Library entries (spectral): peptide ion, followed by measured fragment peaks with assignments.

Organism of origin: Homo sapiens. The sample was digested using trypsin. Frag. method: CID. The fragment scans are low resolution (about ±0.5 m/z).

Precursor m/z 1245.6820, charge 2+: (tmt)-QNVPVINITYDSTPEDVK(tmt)
376.30 10 y1
444.27 6 a2
472.31 33 b2
473.30 10 b2 isotope
475.29 46 y2
476.28 15 y2 isotope
530.29 5
543.28 29 a3
544.31 11
571.28 68 b3
572.28 22 b3 isotope
590.29 11 y3
739.33 5 a5
767.32 24 b5
768.33 10 b5 isotope
816.37 46 y5
817.55 31 y5 isotope
871.42 9
880.43 23 b6
881.52 18
917.41 9 y6
918.48 5 y6 isotope
994.49 13 b7
995.55 13
1004.40 54 y7
1005.56 48
1107.58 16 b8
1108.79 25
1119.45 12 y8
1120.63 17
1208.67 7 b9
1209.59 9
1228.51 13
1282.57 8 y9
1283.60 12
1354.78 5 b10-NH3
1373.01 8
1383.64 21 y10
1384.66 27
1385.77 9
1486.82 26 b11
1487.85 54
1489.06 13
1496.83 6 y11
1497.84 12
1574.93 8
1610.86 16 y12
1611.86 35
1612.84 10
1621.80 8
1657.91 12 b13-NH3
1658.86 5 b13-NH3 isotope
1674.91 10 b13
1675.91 26
1677.09 10
1723.95 7 y13
1724.95 19
1725.86 7
1901.93 8 y15-H2O
1902.93 10 y15-H2O isotope
1904.17 9
1919.93 23 y15
1920.98 100
1922.34 39
Conf.: 99%

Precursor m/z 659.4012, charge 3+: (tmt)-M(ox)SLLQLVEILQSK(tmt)
376.32 100 y1
377.24 19
377.93 3
409.72 5
463.30 55 y2
464.19 17
464.93 8
466.59 9 b6(2+)
489.32 5
515.91 16 b7(2+)
517.11 8
523.45 6 y7(2+)
529.56 3
532.53 3
540.78 4
543.42 4
556.29 5
560.73 5
573.31 15 y3-H2O
574.19 15
575.03 6
575.97 3
579.54 3
580.44 24
581.10 16
590.03 3
591.26 45 y3
592.27 27
593.25 6
596.84 3
598.97 4
611.57 4
616.77 3
623.79 5
627.71 6
628.92 5
634.45 4
636.41 6
637.13 74 b9(2+)
638.06 10
642.09 24
644.93 4
646.22 35
647.60 6
650.70 19
687.24 4
693.16 5
693.88 42 b10(2+)
704.16 13 y4
705.21 9
731.50 3
735.41 4
736.86 4
791.63 4
792.51 7
801.41 82 b12(2+) or b5-NH3
818.60 6 b5
830.13 3
868.94 3
881.29 3
932.03 6
1031.27 7
1160.27 6
1160.89 3
Conf.: 99%